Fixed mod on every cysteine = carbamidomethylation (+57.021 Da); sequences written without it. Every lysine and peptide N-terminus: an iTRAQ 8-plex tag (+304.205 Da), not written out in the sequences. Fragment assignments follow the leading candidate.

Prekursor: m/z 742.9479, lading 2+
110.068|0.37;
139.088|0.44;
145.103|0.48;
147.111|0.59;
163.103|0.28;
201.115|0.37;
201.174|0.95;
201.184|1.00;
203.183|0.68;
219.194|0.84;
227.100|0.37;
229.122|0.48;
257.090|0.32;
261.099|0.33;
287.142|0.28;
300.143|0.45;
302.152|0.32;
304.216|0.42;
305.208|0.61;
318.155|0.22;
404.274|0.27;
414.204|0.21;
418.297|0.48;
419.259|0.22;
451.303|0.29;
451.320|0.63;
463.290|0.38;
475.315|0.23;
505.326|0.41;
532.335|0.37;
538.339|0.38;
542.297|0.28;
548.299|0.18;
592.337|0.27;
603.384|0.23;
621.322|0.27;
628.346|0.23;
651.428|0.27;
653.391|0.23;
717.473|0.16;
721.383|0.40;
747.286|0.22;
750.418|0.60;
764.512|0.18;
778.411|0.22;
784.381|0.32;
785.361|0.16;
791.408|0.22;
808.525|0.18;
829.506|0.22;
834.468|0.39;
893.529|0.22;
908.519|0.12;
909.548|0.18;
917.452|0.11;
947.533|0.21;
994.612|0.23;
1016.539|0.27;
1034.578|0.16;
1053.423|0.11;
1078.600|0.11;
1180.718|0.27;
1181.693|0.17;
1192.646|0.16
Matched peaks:
y1 +K 451.320
y3 +LS 651.428
y4 +L 764.512
y6 +TE 994.612
b2 +WT 592.337
b3 +E 721.383
b4 +L 834.468
b5 +L 947.533
b6 +S 1034.578
a1 463.290
Possible sequences: {"WTELLSK": 0.90}
Elemental formula: C55[13C]14H113N15[15N]2O18
Theoretical neutral mass: 1483.8860 Da
Error: -3.2 ppm
Matched intensity: 15%
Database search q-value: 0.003
Organism: Rattus norvegicus
Precursor neutral mass: 1483.881 Da

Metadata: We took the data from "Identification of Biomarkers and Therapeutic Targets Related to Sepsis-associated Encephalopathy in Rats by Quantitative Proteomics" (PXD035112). Taxonomy: Rattus norvegicus. Experimental condition: strain: Sprague-Dawley; material: whole brain tissue; time: 24 h after surgery; mixed groups: cecal ligation and puncture sepsis and sham surgery. Protease for the digest: trypsin. Mass spectrometer: TripleTOF 5600.